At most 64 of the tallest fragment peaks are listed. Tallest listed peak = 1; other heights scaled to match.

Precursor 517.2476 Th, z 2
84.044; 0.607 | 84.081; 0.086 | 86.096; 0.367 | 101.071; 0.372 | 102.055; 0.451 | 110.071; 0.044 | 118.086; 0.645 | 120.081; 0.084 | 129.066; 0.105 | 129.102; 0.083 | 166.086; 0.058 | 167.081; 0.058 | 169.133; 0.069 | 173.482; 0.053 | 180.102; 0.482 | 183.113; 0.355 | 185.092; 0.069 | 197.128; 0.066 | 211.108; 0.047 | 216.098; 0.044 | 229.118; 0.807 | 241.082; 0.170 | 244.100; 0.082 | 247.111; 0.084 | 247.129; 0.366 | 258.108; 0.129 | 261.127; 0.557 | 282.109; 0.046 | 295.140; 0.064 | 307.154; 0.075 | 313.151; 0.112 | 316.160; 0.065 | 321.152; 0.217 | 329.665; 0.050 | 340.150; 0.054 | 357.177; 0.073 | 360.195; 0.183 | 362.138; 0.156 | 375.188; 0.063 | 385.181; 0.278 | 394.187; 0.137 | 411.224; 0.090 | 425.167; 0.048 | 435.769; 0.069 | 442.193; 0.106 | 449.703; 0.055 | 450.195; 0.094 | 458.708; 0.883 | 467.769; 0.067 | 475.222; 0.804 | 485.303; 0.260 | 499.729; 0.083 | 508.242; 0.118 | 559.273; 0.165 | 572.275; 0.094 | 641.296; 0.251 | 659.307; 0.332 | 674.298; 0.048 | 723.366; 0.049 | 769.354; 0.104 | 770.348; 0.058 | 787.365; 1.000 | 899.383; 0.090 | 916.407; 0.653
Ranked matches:
  LM[Oxidation]VDPSQEV, firm, 99%
Modified residues: oxidation on M2
Molecular formula: C43H72N10O17S
Calculated mass: 1032.4798 Da
Explained intensity: 68%
Source protein: FACT complex subunit SPT16 (SUPT16H, Q9Y5B9)
Residues: 290-298
Taxon: Homo sapiens
Explained peaks:
| m/z | ion |
|---|---|
| 84.044 | Imm-E-H2O |
| 86.096 | Imm-L/I |
| 101.071 | Imm-Q |
| 102.055 | Imm-E |
| 118.086 | y1 |
| 167.081 | PS-H2O internal |
| 185.092 | PS internal |
| 197.128 | b2-CH4SO |
| 216.098 | SQ internal |
| 229.118 | y2-H2O |
| 247.111 | M[Oxidation]V internal |
| 247.129 | y2 |
| 258.108 | QE internal |
| 261.127 | b2 |
| 295.140 | PSQ-H2O internal |
| 313.151 | PSQ internal |
| 357.177 | y3-H2O |
| 360.195 | b3 |
| 362.138 | M[Oxidation]VD internal |
| 375.188 | y3 |
| 411.224 | b4-CH4SO |
| 442.193 | PSQE internal |
| 475.222 | b4 |
| 508.242 | precursor-H2O++ |
| 559.273 | y5 |
| 572.275 | b5 |
| 641.296 | b6-H2O |
| 659.307 | b6 |
| 674.298 | y6 |
| 723.366 | b7-CH4SO |
| 769.354 | b7-H2O |
| 787.365 | b7 |
| 899.383 | b8-NH3 |
| 916.407 | b8 |

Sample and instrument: Taxon: Homo sapiens. The sample: run type: fraction series; strain: SK-N-MC expressing HLA-A*02:01; material: cells; health: Ewing sarcoma; treatment: interferon gamma; dose: 100 IU/mL; time: 24 h; extract: HLA class I peptides (bb7.2 immunoprecipitation); fraction: 6. Peptides analyzed as is, no protease digest. Instrument: Orbitrap Fusion, HCD.